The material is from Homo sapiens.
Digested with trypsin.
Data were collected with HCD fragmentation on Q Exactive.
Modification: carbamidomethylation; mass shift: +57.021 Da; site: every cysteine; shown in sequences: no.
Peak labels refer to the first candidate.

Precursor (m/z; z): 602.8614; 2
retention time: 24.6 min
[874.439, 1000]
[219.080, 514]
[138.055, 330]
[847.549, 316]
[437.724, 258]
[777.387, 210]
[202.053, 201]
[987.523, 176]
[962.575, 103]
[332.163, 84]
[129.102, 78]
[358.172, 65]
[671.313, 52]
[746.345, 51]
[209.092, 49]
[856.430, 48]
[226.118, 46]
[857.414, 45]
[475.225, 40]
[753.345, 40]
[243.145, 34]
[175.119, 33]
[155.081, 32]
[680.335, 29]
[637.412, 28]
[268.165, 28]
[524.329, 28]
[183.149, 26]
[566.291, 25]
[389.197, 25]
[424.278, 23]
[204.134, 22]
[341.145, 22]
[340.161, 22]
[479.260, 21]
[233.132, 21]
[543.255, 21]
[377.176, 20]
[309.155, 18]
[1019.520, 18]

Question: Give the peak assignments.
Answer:
175.119 → y1+
524.329 → y4+
637.412 → y5+
847.549 → y7+
424.278 → y7++
962.575 → y8+
243.145 → b2+
358.172 → b3+
226.118 → b2-NH3+
340.161 → b3-H2O+
341.145 → b3-NH3+

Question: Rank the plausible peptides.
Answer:
1) NKDPILHVLR (prob. 99%)
Probably co-isolated: AM(ox)LPPNSFQGK [z=2] - y2+ 204.134, b2+ 219.080, b3+ 332.163, y4+ 479.260, y5+ 566.291, y6+ 680.335, y7+ 777.387, y8+ 874.439, y9+ 987.523